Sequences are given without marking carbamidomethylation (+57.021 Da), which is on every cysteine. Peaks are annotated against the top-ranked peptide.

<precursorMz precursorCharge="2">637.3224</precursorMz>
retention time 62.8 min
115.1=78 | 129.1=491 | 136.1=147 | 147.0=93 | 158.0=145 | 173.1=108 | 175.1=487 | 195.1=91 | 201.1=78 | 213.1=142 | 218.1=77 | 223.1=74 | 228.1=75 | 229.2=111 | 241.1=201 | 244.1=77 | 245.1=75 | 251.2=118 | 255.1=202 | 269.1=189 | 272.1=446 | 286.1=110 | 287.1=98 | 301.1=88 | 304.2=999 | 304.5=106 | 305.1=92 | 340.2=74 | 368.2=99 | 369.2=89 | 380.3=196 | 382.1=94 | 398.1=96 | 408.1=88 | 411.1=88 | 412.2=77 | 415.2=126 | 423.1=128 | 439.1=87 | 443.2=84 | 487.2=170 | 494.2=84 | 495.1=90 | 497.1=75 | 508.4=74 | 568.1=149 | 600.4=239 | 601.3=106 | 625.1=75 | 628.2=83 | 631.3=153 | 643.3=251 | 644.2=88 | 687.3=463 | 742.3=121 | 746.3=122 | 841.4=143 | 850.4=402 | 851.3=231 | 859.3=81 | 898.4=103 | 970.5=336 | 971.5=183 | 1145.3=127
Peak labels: 175.1 = y1, 304.2 = y2, 631.3 = y5, 746.3 = y6, 859.3 = y7, 508.4 = y8++, 415.2 = b3, 643.3 = b5, 742.3 = b6, 970.5 = b8, 286.1 = y2-H2O, 841.4 = y7-H2O, 241.1 = b2-H2O, 398.1 = b3-NH3, 628.2 = precursor-H2O++, 644.2 = b5 isotope, 971.5 = b8 isotope
Leading candidate: EERLDVLDER, very strong
Mods: none
Formula: C52H88N16O21
Theoretical neutral mass: 1272.6310 Da
Explained intensity: 36%
Backbone bonds with an ion: 7 of 9
Protein match: Asparagine--tRNA ligase (asnS, P58694)
Organism: Escherichia coli
Order taken from the database: L7-D8

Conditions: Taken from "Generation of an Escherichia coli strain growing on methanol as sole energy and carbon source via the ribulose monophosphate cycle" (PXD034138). The sample derives from Escherichia coli. The study compares the proteome of an ancestral methanol-dependent Escherichia coli strain (BW25113 ΔfrmA ΔtpiA expressing mdh, hps and phi) grown on methanol plus pyruvate with that of an evolved synthetic methylotroph grown on methanol alone. Five biological replicate cultures per strain were harvested at mid-exponential phase and analysed by label-free proteomics. Sample conditions: material: cells. Peptides were produced with trypsin as the protease. MS/MS acquired on Orbitrap Fusion Lumos. Fragments were measured at unit resolution, so match them within 0.5 m/z.